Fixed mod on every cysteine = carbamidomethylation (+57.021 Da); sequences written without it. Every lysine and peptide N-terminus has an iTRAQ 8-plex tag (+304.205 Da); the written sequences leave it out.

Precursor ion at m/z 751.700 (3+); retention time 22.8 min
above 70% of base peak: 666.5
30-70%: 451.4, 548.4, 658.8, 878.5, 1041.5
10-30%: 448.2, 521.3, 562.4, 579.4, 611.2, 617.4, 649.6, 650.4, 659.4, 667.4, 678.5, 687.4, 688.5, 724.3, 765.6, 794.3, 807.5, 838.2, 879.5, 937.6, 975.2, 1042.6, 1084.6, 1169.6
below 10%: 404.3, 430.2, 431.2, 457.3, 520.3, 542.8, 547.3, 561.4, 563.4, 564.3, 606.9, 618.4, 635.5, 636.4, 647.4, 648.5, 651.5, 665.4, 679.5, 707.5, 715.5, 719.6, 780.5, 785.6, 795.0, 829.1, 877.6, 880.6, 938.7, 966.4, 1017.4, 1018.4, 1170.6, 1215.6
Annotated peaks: {"451.4": "y1", "521.3": "b7++", "542.8": "y7++", "561.4": "y2-H2O", "562.4": "y2-NH3", "563.4": "y2-NH3 13C", "564.3": "b3", "579.4": "y2", "606.9": "y8++", "658.8": "b9++", "666.5": "y3", "667.4": "y3 13C", "678.5": "b4 or b10-H2O++", "687.4": "b10++", "765.6": "y4", "807.5": "b5", "829.1": "b13-H2O++", "838.2": "b13++", "878.5": "b6", "879.5": "b6 13C", "880.6": "y5", "937.6": "y6", "938.7": "y6 13C", "1041.5": "b7", "1042.6": "b7 13C", "1084.6": "y7", "1169.6": "b8", "1170.6": "b8 13C"}
Interpretation: SGDNEAYQM(+15.99)GDVSQK - 99%
Calculated monoisotopic mass: 2252.0840 Da | From protein: Single-stranded DNA-binding protein, mitochondrial (Ssbp1, P28042) | Position in protein: 67-81 | Observed mass: 2252.078 Da | Order taken from the database: S1-D3, N4-E5

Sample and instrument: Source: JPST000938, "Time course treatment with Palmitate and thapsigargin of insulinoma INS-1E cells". The material is from Rattus rattus. Experimental condition: material: INS-1E insulinoma cells; strain: INS-1E. Digest: trypsin. Acquisition: CID on LTQ Orbitrap Velos. Fragment m/z values are accurate only to about 0.5.